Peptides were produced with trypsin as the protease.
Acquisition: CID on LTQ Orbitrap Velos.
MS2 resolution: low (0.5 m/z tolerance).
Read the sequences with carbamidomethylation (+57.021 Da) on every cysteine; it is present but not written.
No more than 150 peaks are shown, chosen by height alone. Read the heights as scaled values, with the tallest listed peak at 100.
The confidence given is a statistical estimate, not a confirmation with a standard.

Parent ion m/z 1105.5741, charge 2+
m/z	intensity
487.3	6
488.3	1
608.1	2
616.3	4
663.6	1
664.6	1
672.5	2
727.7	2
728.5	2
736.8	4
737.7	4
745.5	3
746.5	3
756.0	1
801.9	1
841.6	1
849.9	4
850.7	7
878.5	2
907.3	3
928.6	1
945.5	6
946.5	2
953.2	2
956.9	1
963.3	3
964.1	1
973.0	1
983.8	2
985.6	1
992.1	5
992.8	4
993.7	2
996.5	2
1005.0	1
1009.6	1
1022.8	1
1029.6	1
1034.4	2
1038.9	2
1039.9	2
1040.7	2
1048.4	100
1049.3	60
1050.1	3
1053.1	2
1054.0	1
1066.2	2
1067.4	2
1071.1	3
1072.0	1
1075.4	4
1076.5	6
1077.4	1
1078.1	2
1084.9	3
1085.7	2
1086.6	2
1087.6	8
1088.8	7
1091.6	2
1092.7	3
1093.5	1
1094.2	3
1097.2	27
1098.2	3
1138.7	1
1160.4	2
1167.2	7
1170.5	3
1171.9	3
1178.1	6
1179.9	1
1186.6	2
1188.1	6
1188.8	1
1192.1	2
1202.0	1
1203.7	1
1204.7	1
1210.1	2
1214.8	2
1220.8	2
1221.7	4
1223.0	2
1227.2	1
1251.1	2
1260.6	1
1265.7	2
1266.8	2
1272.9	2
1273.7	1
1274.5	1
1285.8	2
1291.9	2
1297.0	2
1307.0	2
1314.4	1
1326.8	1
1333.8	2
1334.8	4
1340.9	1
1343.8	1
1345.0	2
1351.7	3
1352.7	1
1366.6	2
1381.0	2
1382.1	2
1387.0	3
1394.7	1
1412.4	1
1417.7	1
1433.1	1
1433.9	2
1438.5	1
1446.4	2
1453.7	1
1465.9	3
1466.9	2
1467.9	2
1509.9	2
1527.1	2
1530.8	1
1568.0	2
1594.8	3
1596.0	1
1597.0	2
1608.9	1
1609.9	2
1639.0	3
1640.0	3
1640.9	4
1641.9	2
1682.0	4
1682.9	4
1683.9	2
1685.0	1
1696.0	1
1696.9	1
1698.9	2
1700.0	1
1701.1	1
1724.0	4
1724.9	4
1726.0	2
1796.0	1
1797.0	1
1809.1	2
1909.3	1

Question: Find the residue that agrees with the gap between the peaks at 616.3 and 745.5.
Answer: Subtraction gives 129.2, which matches the residue mass of glutamate (E) (129.0).

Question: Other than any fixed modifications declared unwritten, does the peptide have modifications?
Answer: None.

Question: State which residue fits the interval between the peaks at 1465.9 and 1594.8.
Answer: Spacing 128.9 -> glutamate (E), residue mass 129.0.

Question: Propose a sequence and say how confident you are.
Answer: DLGLIPEEELRAEEEALQR
ID confidence: high, 99%

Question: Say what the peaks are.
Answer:
* 1048.4 = y18^2+
* 487.3 = y4
* 945.5 = y8
* 1724.9 = b15 M+1
* 616.3 = y5
* 1724.0 = b15
* 745.5 = y6
* 1465.9 = b13
* 1594.8 = b14
* 1265.7 = b11
* 1214.8 = y10
* 1466.9 = b13 M+1
* 946.5 = y8 M+1
* 1266.8 = b11 M+1
* 1596.0 = b14 M+1
* 488.3 = y4 M+1

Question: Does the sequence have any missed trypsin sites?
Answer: 1 altogether: after R11.

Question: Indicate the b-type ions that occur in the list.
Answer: b11, b13, b14 and b15.